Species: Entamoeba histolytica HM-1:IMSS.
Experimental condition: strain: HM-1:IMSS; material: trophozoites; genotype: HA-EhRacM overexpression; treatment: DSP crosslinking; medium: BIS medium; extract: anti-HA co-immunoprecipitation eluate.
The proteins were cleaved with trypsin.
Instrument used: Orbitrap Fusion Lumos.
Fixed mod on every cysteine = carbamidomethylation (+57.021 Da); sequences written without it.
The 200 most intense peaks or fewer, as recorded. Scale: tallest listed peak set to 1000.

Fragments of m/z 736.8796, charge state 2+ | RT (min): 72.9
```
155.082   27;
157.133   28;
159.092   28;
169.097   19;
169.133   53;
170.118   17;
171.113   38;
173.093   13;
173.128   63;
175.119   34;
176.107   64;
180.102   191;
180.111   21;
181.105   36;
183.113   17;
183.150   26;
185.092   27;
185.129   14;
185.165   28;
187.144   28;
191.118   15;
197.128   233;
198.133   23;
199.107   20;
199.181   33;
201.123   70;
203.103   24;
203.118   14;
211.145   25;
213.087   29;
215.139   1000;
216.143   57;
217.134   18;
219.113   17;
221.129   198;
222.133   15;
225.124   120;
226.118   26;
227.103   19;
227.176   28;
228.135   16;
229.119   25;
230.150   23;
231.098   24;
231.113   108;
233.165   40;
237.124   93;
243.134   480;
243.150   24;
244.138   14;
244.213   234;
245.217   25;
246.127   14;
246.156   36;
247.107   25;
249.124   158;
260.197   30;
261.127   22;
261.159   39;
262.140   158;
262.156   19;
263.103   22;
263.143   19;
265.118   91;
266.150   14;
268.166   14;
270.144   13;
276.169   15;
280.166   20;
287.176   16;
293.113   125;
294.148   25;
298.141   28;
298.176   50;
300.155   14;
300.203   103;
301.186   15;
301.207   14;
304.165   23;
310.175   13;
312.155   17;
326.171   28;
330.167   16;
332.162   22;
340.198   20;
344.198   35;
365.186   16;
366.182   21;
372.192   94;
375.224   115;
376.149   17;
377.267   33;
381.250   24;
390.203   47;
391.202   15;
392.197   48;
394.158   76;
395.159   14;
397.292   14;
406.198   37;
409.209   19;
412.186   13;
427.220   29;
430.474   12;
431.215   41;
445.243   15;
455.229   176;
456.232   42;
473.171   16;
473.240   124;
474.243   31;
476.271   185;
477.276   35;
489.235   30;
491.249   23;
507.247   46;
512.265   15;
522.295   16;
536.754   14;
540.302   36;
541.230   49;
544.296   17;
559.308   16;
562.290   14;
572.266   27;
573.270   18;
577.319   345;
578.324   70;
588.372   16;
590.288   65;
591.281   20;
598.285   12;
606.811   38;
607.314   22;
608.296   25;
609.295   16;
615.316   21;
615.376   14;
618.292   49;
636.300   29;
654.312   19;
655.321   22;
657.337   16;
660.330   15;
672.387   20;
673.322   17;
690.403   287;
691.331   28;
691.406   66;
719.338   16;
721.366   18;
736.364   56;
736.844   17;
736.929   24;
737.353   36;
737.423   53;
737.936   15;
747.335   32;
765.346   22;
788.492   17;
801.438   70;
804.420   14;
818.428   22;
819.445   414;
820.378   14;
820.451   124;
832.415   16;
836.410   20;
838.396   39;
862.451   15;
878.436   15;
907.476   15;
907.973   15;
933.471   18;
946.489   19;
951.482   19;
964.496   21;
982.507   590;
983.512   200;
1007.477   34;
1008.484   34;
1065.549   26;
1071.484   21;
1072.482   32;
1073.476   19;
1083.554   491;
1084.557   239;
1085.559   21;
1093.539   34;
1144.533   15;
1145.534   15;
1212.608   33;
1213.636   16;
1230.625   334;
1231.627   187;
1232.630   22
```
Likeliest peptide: ELFTYEITTLDK - firm
Chemical formula: C68H105N13O23
Theoretical neutral mass: 1471.7446 Da
Mass error: +0.0 ppm
Matched intensity: 66%
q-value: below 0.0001
From protein: protein disulfide-isomerase (EHI_110350, C4LU87)
Taxon: Entamoeba histolytica
Matched peaks: 262.140 [y2], 375.224 [y3], 476.271 [y4], 577.319 [y5], 690.403 [y6], 819.445 [y7], 982.507 [y8], 1083.554 [y9], 1230.625 [y10], 243.134 [b2], 390.203 [b3], 491.249 [b4], 654.312 [b5], 559.308 [y5-H2O], 672.387 [y6-H2O], 801.438 [y7-H2O], 964.496 [y8-H2O], 1065.549 [y9-H2O], 1212.608 [y10-H2O], 606.811 [y10-H2O++], 225.124 [b2-H2O], 372.192 [b3-H2O], 473.240 [b4-H2O], 636.300 [b5-H2O], 765.346 [b6-H2O], 878.436 [b7-H2O], 215.139 [a2], 185.092 [int. TT-H2O], 201.123 [int. LD-CO], 203.103 [int. TT], 221.129 [int. FT-CO], 229.119 [int. LD], 231.113 [int. FT-H2O], 233.165 [int. LF-CO], 237.124 [int. TY-CO], 247.107 [int. TY-H2O], 249.124 [int. FT], 261.159 [int. LF], 265.118 [int. TY], 293.113 [int. YE], 312.155 [int. TLD-H2O], 330.167 [int. TLD], 376.149 [int. TYE-H2O], 394.158 [int. TYE], 406.198 [int. YEI], 412.186 [int. FTY], 431.215 [int. TTLD], 507.247 [int. TYEI], 541.230 [int. FTYE], 216.143 [a2 M+1], 222.133 [int. FT-CO M+1], 244.138 [b2 M+1], 263.143 [y2 M+1], 391.202 [b3 M+1], 395.159 [int. TYE M+1], 474.243 [b4-H2O M+1], 477.276 [y4 M+1], 578.324 [y5 M+1], 607.314 [y10-H2O++ M+1], 691.406 [y6 M+1], 820.451 [y7 M+1], 983.512 [y8 M+1], 1084.557 [y9 M+1], 1085.559 [y9 M+2], 1231.627 [y10 M+1], 1232.630 [y10 M+2]